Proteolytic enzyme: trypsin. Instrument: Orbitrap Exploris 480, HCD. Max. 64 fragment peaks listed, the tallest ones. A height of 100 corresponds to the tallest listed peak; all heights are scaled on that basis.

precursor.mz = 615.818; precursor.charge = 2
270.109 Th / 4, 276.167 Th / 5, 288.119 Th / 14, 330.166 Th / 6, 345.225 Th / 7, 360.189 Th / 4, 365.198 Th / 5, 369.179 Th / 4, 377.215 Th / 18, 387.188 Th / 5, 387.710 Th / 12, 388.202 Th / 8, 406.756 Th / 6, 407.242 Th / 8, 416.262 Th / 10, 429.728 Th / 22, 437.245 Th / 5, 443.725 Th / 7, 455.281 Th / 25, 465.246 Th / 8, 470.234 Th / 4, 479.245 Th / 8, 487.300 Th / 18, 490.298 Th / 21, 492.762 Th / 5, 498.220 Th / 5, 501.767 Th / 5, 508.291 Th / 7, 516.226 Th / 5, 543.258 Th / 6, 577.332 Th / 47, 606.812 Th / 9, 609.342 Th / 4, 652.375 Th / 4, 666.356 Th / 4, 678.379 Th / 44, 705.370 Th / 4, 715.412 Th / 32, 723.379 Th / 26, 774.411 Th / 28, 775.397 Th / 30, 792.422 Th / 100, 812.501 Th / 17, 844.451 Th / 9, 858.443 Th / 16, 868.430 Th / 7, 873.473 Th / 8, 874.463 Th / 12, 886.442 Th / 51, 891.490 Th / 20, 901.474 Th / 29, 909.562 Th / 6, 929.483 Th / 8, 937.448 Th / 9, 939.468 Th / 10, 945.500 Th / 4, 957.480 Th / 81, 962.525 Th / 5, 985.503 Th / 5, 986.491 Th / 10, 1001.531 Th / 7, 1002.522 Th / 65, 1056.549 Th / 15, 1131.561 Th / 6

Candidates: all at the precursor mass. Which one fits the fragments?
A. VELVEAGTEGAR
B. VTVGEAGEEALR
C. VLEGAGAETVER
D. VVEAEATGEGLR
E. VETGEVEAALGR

Choice E (VETGEVEAALGR).

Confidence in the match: 99%
Marked peaks: internal-ETG-H2O at 270.11 | internal-ETG at 288.12 | b3 at 330.17 | y3 at 345.23 | b4-H2O at 369.18 | b4 at 387.19 | y4 at 416.26 | y5 at 487.30 | y10-H2O 2+ at 492.76 | b5-H2O at 498.22 | y10 2+ at 501.77 | b5 at 516.23 | p-H2O 2+ at 606.81 | y7 at 715.41 | y8 at 844.45 | y9 at 901.47 | y10-NH3 at 985.50 | y10 at 1002.52 | y11 at 1131.56